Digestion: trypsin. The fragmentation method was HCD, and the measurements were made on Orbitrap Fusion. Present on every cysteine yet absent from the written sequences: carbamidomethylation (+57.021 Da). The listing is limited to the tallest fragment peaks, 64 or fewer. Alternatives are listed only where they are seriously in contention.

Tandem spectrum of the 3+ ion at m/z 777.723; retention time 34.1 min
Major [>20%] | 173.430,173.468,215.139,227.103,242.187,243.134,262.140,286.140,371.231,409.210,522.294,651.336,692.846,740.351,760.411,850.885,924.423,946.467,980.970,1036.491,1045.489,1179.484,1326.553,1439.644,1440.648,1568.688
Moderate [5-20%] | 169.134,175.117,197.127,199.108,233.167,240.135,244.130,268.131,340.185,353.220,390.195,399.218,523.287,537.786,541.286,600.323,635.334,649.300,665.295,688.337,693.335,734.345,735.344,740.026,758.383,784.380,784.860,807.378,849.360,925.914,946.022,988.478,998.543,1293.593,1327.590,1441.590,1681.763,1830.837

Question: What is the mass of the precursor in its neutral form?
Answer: 2330.147 Da. Working: subtract the proton mass 1.00728 from the m/z, then multiply by 3.

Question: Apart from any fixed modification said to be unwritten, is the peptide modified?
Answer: None.

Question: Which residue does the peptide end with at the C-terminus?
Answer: Lysine (K).

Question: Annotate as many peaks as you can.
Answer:
215.139,internal EL-CO
242.187,b2
243.134,internal EL
244.130,y2-H2O
262.140,y2
353.220,b3-H2O
371.231,b3
409.210,y3
522.294,y4
635.334,y10++
651.336,y5
692.846,y11++
740.026,y18+++
784.380,b13++
807.378,y13++
850.885,y14++
924.423,y15++
980.970,y16++
1036.491,y17-H2O++
1045.489,y17++
1830.837,y15-NH3

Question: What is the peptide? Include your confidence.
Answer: LKELFSNDDRDSFLELFDK
P(correct): 99%